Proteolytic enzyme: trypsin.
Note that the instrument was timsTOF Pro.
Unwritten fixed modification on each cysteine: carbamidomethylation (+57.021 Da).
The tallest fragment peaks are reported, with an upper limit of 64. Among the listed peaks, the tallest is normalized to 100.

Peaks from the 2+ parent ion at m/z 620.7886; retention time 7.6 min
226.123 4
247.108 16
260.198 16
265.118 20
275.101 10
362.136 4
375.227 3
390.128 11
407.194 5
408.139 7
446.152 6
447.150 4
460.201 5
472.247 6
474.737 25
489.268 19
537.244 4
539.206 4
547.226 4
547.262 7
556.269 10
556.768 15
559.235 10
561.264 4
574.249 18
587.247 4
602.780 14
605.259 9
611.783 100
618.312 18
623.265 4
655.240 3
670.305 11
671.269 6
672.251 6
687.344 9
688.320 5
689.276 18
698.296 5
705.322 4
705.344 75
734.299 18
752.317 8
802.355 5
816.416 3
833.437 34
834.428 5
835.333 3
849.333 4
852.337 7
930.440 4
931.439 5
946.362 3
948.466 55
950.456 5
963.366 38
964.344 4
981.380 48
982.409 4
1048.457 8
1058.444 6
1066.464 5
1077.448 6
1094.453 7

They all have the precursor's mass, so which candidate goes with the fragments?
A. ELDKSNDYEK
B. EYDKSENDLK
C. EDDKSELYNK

Option B.

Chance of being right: 0.99
Peak labels: y2 260.20, a2 265.12, b2-H2O 275.10, y3 375.23, b3-H2O 390.13, int. YDK 407.19, b3 408.14, int. SEND 446.15, int. DKSE 460.20, y4-NH3 472.25, y8²⁺ 474.74, y4 489.27, y9-H2O²⁺ 547.26, y9²⁺ 556.27, b5-H2O 605.26, precursor-H2O²⁺ 611.78, y5 618.31, b5 623.27, y6-NH3 688.32, y6 705.34, b6-H2O 734.30, b6 752.32, y7-NH3 816.42, y7 833.44, b7-NH3 849.33, y8-NH3 931.44, y8 948.47, b8-H2O 963.37, b8-NH3 964.34, b8 981.38, a9 1066.46, b9-NH3 1077.45, b9 1094.45